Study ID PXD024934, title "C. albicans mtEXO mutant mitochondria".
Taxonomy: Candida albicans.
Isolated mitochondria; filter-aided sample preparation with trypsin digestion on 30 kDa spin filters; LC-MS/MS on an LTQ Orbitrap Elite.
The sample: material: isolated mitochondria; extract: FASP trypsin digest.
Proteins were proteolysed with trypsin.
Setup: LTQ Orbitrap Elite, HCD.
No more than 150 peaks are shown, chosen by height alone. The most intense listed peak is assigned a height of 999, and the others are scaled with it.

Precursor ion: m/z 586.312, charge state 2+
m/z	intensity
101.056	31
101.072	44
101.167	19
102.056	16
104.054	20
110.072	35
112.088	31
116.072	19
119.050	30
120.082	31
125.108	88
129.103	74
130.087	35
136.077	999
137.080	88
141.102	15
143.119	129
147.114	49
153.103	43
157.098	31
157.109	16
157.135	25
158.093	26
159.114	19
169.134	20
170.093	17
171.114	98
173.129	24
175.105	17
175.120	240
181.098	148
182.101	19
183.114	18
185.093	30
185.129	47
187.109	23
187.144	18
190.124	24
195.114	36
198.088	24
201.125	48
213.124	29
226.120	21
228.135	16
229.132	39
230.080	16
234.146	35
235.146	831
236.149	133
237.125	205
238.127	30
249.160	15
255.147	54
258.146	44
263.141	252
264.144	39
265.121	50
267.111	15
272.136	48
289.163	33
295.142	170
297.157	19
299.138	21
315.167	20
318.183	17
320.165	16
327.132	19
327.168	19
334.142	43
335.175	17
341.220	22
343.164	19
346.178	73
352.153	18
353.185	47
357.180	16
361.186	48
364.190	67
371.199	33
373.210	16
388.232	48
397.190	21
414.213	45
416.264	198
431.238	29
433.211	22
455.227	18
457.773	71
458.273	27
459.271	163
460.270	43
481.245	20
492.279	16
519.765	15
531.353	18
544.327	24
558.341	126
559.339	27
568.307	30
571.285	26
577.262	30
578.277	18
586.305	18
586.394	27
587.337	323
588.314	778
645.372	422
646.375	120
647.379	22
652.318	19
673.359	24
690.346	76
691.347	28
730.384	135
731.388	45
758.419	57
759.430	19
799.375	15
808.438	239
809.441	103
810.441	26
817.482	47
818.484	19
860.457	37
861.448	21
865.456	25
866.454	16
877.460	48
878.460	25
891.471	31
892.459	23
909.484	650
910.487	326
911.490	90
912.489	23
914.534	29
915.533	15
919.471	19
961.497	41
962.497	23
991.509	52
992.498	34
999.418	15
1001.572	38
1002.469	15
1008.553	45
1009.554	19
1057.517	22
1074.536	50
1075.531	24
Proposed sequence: YVTYSVAVNR
Confidence: 99%
Modifications: none | Elemental formula: C53H82N14O16 | Intensity explained: 58% | Bond coverage: 9 of 9 | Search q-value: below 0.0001 | Protein match: Single-stranded DNA-binding protein (RIM1, Q5AA01) | Protein positions: 41-50 | Taxon: Candida albicans | Precursor neutral mass: 1170.609 Da | Residues the ladder does not order: none
Identified fragments: 112.088 is immonium R-NH3, 136.077 is immonium Y, 137.080 is immonium Y iso1, 143.119 is VA-CO internal, 157.109 is y1-H2O, 158.093 is y1-NH3, 159.114 is SV-CO internal, 171.114 is VA internal, 173.129 is VT-CO internal, 175.120 is y1, 183.114 is VT-H2O internal, 187.109 is SV internal, 201.125 is VT internal, 235.146 is a2, 236.149 is a2 iso1, 237.125 is TY-CO internal, 238.127 is TY-CO internal iso1, 258.146 is SVA internal, 263.141 is b2, 264.144 is b2 iso1, 265.121 is TY internal, 272.136 is y2-NH3, 289.163 is y2, 334.142 is TYS-H2O internal, 346.178 is b3-H2O, 352.153 is TYS internal, 364.190 is b3, 388.232 is y3, 459.271 is y4, 460.270 is y4 iso1, 558.341 is y5, 645.372 is y6, 646.375 is y6 iso1, 647.379 is y6 iso2, 808.438 is y7, 809.441 is y7 iso1, 810.441 is y7 iso2, 865.456 is b8-H2O, 866.454 is b8-H2O iso1, 891.471 is y8-H2O, 892.459 is y8-NH3, 909.484 is y8, 910.487 is y8 iso1, 911.490 is y8 iso2, 912.489 is y8 iso3, 1008.553 is y9, 1009.554 is y9 iso1